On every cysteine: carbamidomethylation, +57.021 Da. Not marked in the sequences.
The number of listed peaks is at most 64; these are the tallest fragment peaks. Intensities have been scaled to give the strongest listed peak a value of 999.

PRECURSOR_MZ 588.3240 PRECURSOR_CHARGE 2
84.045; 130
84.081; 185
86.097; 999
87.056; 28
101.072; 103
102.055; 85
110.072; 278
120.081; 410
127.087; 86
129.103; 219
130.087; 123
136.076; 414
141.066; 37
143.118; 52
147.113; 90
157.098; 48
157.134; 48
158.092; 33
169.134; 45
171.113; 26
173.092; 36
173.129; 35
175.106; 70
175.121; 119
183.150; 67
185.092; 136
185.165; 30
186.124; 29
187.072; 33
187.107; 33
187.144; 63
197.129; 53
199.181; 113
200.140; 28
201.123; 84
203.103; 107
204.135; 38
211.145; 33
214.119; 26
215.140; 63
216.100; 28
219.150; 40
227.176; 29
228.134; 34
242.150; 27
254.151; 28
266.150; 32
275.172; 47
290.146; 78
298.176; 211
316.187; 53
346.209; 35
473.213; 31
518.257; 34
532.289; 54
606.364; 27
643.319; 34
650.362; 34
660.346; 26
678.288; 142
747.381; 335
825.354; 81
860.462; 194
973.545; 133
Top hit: TTLISQWAAGK
How sure: secure, 99%
Alternative assignments: none found
Modified residues: none | Elemental formula: C53H86N14O16 | Precursor error: -1.0 ppm | Explained intensity: 61% | Bond coverage: 9 of 10 | Residues the ladder does not order: none
Marked peaks: 147.11: y1, 204.14: y2, 275.17: y3, 346.21: y4, 532.29: y5, 660.35: y6, 747.38: y7, 860.46: y8, 973.55: y9, 203.10: b2, 316.19: b3, 129.10: y1-H2O, 130.09: y1-NH3, 186.12: y2-H2O, 187.11: y2-NH3, 643.32: y6-NH3, 185.09: b2-H2O, 298.18: b3-H2O, 175.11: a2, 173.13: int IS-CO, 187.14: int TL-CO, 197.13: int TL-H2O, 199.18: int LI-CO, 201.12: int IS, 215.14: int TL, 216.10: int SQ, 227.18: int LI, 473.21: int SQWA, 84.05: imm. Q-NH3, 84.08: imm. K-NH3, 86.10: imm. L/I, 101.07: imm. Q

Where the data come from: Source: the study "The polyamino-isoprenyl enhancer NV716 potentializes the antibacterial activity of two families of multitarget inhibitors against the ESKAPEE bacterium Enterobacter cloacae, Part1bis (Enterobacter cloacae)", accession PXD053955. The sample under study is from Enterobacter cloacae. Experimental condition: strain: ATCC 23355; material: cell lysate; extract: streptavidin enrichment of click-labelled proteins. Digest: trypsin. What were the spectra measured on? Q Exactive Plus. Multiply charged fragments may be listed at their singly charged m/z, since the data were charge-deconvoluted.